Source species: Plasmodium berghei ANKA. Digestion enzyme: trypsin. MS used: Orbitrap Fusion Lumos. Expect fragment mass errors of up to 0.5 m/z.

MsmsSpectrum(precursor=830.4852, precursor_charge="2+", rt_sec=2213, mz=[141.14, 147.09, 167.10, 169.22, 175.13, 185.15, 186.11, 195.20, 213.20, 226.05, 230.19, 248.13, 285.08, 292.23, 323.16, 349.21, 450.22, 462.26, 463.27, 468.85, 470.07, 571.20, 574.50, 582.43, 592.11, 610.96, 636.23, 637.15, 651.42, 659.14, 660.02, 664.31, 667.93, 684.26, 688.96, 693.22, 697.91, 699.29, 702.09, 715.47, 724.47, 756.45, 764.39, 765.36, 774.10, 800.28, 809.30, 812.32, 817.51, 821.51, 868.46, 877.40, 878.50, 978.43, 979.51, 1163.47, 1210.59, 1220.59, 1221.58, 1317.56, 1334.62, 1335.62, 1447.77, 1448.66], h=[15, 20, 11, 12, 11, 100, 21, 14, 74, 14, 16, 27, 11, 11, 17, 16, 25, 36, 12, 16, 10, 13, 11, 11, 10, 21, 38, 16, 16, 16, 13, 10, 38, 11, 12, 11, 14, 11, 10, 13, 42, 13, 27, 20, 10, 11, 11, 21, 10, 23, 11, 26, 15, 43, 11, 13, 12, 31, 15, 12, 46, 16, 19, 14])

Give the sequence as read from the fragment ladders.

A precursor at m/z 830.4852 with charge 2+ means a neutral mass of 1658.956 Da.

y ladder (C-terminus first), start = water + proton (19.018):
y1 147.09: +128.07 = K/Q
y2 248.13: +101.04 = T
y3 349.21: +101.08 = T
y4 450.22: +101.01 = T
y(n) 636.23: +186.01 = a gap consistent with W, or A + D, or E + G, or S + V
y(n) 764.39: +128.16 = K/Q
y(n) 877.40: +113.01 = L/I
y(n) 978.43: +101.03 = T
y(n) 1220.59: +242.16 = a gap consistent with E + L/I, or K/Q + N
y(n) 1334.62: +114.03 = N
y(n) 1447.77: +113.15 = L/I
Subtract the last y ion from the whole peptide (MH+): 212.19 = a gap consistent with D + P, or L/I + V

b series (read from the N-terminus; start 1.007, a proton):
b2 213.20: +212.19 = a gap consistent with D + P, or L/I + V
b(n) 1210.59: +997.39 = unidentified residues

The steps fix [gap 212.19]LN[gap 242.16]TL(K/Q)[gap 186.01]TTT(K/Q), where a mass stands for residues that they leave open. Mass does not tell L from I, so L stands for either.

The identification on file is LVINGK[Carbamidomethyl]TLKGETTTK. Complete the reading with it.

212.19 Da is LV, whose residues add up to 212.152.
242.16 Da is GK[Carbamidomethyl], whose residues add up to 242.138.
186.01 Da is GE, whose residues add up to 186.064.
Whole peptide: calculated 1658.957 Da, measured 1658.956.

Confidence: good, 90%
Labelled peaks: 147.09: y1 | 248.13: y2 | 349.21: y3 | 450.22: y4 | 636.23: y6 | 764.39: y7 | 877.40: y8 | 978.43: y9 | 582.43: y10²⁺ | 1220.59: y11 | 610.96: y11²⁺ | 1334.62: y12 | 667.93: y12²⁺ | 1447.77: y13 | 724.47: y13²⁺ | 774.10: y14²⁺ | 213.20: b2 | 1210.59: b11 | 230.19: y2-H2O | 195.20: b2-H2O | 664.31: b6-H2O | 185.15: a2 | 821.51: parent-H2O²⁺ | 637.15: y6 isotope | 979.51: y9 isotope | 1221.58: y11 isotope | 1335.62: y12 isotope | 1448.66: y13 isotope